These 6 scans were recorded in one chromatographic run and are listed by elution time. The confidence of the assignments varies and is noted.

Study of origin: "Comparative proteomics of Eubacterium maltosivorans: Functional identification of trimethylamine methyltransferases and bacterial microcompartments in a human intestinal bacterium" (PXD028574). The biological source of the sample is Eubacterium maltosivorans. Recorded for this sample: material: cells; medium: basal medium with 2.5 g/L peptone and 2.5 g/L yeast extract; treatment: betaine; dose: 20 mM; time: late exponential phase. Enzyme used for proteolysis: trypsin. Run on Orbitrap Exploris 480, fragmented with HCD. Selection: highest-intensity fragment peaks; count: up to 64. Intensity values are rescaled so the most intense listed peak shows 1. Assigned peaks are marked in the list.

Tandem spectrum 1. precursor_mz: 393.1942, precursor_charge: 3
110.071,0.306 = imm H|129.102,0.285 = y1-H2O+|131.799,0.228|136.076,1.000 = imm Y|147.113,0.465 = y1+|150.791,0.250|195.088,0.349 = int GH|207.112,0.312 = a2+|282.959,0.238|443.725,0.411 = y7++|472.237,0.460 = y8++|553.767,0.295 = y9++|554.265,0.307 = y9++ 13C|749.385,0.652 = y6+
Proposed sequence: AYGHDLSC(+71.04)IK (0.70) or something else (0.30)

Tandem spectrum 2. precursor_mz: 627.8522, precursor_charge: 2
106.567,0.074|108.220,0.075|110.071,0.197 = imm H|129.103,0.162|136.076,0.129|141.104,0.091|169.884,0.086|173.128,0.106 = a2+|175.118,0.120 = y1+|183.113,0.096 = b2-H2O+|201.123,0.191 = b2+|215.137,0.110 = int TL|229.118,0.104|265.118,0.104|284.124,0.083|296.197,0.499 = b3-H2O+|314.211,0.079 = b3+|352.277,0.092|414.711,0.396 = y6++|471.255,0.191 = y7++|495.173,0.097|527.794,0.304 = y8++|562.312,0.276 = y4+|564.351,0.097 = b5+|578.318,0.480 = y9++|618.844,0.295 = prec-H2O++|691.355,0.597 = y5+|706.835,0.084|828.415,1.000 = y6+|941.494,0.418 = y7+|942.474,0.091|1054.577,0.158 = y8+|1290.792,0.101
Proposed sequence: VTLLHEMQKR (0.99)
Monoisotopic mass: 1253.6914 Da | Bond coverage: 7 of 9 | Residues the ladder does not order: M7-K9

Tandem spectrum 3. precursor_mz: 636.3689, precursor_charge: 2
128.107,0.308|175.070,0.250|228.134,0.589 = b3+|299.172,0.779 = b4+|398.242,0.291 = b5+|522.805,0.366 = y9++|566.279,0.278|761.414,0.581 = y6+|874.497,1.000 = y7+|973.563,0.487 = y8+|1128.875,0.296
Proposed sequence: GAVAVITIDREK (0.90)
Monoisotopic mass: 1270.7245 Da | Bond coverage: 4 of 11 | Residues the ladder does not order: G1-V3, T7-K12

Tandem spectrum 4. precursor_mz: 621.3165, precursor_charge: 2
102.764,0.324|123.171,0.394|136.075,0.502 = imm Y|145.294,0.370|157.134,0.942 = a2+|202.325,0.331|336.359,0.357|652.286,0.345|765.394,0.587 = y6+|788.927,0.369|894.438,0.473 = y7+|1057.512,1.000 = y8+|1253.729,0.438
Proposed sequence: AIYESMLC(+71.04)IK (0.35) or something else (0.65)

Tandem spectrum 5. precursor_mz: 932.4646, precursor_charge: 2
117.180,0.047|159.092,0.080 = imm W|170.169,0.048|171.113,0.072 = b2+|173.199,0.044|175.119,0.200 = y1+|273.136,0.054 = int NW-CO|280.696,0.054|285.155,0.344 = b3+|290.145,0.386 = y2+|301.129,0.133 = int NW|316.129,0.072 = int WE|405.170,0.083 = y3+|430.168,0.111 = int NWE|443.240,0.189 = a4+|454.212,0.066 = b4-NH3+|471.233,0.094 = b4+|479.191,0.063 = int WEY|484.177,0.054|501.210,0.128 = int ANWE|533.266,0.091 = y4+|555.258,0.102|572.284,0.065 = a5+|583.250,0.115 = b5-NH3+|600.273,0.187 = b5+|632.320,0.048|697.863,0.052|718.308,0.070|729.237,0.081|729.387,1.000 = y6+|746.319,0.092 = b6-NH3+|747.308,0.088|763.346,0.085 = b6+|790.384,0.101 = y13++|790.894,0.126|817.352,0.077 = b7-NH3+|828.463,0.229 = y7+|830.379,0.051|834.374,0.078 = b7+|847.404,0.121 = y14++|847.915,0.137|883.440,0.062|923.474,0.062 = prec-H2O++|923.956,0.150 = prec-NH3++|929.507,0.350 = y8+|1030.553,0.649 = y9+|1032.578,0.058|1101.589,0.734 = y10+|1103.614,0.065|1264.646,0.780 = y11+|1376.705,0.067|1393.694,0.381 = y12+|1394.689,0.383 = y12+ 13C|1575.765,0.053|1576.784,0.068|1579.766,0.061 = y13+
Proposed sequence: VANWEYATTVPVKDDR (0.99)
Monoisotopic mass: 1862.9163 Da | Bond coverage: 13 of 15 | Residues the ladder does not order: V1-A2, P11-V12

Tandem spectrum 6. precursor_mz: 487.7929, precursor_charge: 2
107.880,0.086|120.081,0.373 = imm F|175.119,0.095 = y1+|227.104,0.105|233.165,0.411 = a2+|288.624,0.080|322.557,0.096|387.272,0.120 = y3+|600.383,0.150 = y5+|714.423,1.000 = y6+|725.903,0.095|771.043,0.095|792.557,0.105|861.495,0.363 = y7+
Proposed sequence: IFNNVLVR (0.99)
Monoisotopic mass: 973.5709 Da | Bond coverage: 5 of 7 | Residues the ladder does not order: N4-V5, L6-V7